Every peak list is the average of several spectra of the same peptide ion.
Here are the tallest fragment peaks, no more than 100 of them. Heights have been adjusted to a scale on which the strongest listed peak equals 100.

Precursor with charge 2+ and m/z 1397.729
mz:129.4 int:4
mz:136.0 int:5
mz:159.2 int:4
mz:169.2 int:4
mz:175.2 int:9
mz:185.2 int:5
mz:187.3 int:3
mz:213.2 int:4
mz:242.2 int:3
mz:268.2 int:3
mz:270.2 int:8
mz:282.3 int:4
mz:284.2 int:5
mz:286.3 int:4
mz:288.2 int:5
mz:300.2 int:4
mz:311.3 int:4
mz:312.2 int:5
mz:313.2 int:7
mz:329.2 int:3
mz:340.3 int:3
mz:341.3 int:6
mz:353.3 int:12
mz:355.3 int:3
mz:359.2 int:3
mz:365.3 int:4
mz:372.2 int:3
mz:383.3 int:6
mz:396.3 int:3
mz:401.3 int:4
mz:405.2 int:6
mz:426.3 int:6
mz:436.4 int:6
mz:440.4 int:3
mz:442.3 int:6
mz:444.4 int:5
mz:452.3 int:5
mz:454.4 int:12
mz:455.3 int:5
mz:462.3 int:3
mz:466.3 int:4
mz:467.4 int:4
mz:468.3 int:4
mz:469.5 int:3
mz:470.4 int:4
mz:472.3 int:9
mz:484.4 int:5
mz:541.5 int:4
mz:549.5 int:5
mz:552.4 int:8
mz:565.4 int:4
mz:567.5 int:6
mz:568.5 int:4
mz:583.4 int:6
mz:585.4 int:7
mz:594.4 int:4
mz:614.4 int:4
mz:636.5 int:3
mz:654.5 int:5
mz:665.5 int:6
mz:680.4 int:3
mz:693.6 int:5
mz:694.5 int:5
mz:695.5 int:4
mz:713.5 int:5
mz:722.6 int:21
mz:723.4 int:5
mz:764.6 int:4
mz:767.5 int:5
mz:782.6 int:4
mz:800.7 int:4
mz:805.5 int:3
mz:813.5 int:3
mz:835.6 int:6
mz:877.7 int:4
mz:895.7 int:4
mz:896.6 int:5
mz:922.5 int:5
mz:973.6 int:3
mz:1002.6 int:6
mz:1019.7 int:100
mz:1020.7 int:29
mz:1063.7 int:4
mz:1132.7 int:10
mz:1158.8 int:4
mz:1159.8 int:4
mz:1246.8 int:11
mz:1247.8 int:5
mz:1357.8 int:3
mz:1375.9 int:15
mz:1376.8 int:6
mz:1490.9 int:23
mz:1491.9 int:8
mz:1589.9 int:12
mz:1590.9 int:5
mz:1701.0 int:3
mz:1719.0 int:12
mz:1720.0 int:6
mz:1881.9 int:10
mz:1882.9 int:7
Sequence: TSVLALQSLYEVDENIPSLGLFTER
Certainty: 99%
Calculated mass: 2793.4436 Da
Share of listed intensity explained: 63%
Backbone bonds with an ion: 21 of 24
Assigned peaks: y1 at 175.2; y3 at 405.2; y4 at 552.4; y5 at 665.5; y6 at 722.6; y7 at 835.6; y8 at 922.5; y9 at 1019.7; y10 at 1132.7; y11 at 1246.8; y12 at 1375.9; y13 at 1490.9; y14 at 1589.9; y15 at 1719.0; y16 at 1881.9; b3 at 288.2; b4 at 401.3; b5 at 472.3; b6 at 585.4; b7 at 713.5; b8 at 800.7; y2-H2O at 286.3; y9-NH3 at 1002.6; y12-H2O at 1357.8; y15-H2O at 1701.0; b3-H2O at 270.2; b4-H2O at 383.3; b5-H2O at 454.4; b6-H2O at 567.5; b8-H2O at 782.6; b9-H2O at 895.7; b9-NH3 at 896.6; a5 at 444.4; b5-H2O 13C at 455.3; y6 13C at 723.4; y9 13C at 1020.7; y11 13C at 1247.8; y12 13C at 1376.8; y13 13C at 1491.9; y14 13C at 1590.9; y15 13C at 1720.0; y16 13C at 1882.9

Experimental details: Organism of origin: Zea mays. Fragmentation was done with HCD. Fragment tolerance: 0.5 m/z.